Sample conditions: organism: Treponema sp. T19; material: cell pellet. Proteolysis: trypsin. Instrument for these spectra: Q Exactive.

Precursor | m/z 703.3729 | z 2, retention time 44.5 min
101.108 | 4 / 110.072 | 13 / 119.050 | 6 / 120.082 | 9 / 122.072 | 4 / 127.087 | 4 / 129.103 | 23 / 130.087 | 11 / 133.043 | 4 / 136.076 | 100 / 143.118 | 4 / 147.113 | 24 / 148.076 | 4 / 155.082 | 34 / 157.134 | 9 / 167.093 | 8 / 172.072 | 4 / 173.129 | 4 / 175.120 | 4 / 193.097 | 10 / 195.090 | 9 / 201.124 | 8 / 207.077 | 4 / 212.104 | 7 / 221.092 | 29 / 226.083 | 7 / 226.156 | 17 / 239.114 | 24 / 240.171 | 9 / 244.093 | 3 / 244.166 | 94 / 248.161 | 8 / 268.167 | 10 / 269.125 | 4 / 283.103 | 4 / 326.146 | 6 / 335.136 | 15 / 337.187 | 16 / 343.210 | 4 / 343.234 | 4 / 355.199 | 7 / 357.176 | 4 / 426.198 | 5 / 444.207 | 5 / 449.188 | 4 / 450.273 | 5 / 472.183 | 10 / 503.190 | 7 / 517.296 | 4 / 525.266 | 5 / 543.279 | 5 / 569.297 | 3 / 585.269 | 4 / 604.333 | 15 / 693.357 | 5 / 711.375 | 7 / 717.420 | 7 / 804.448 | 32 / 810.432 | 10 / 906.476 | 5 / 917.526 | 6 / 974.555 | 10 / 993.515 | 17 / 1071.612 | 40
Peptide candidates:
* YGNPGISLSSSVPK - 0.99
Modified residues: none | Matched intensity: 70% | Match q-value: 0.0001 | Precursor neutral mass: 1404.731 Da
Peaks accounted for: 147.113 y1, 244.166 y2, 343.234 y3, 517.296 y5, 604.333 y6, 717.420 y7, 804.448 y8, 917.526 y9, 974.555 y10, 1071.612 y11, 221.092 b2, 335.136 b3, 129.103 y1-H2O, 130.087 y1-NH3, 226.156 y2-H2O, 472.183 b5-NH3, 585.269 b6-NH3, 193.097 a2, 127.087 int(PG-CO), 155.082 int(PG), 172.072 int(GN), 173.129 int(IS-CO), 201.124 int(IS), 212.104 int(NP), 268.167 int(PGI), 269.125 int(GNP), 326.146 int(GNPG), 355.199 int(PGIS), 101.108 immonium K, 136.076 immonium Y